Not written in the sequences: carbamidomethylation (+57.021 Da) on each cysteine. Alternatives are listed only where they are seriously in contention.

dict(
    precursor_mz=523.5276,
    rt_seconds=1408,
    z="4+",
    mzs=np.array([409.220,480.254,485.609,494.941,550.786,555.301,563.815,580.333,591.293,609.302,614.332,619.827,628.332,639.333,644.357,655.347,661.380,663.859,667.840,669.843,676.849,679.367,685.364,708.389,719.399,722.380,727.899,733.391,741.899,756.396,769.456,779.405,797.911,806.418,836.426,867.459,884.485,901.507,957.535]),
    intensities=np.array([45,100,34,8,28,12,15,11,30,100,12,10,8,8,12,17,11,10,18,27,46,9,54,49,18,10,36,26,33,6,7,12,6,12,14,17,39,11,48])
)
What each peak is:
mz,ion
409.220,y3
480.254,y4
609.302,y5
722.380,y6
779.405,y7
836.426,y8
769.456,b6
884.485,b7
563.815,b9²⁺
628.332,b10²⁺
685.364,b12²⁺
741.899,b13²⁺
494.941,b13³⁺
806.418,b14²⁺
591.293,y5-H2O
867.459,b7-NH3
555.301,b9-NH3²⁺
619.827,b10-NH3²⁺
676.849,b12-NH3²⁺
733.391,b13-NH3²⁺
797.911,b14-NH3²⁺
Plausible peptides:
#1 KLREEIDKNEGGLEAFSR [0.99]
Elemental formula: C89H147N27O31; Theoretical neutral mass: 2090.0756 Da; Error: +2.7 ppm; Explained intensity: 62%; Cleavages seen: 9 of 17; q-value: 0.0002; Order taken from the database: K1-I6, K8-N9, F16-R18

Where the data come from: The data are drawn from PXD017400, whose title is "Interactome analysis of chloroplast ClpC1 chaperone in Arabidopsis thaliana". Sample from Arabidopsis thaliana. Experimental condition: material: rosette leaf, StrepTactin affinity eluate. Peptides were produced with trypsin as the protease. The instrument was Q Exactive.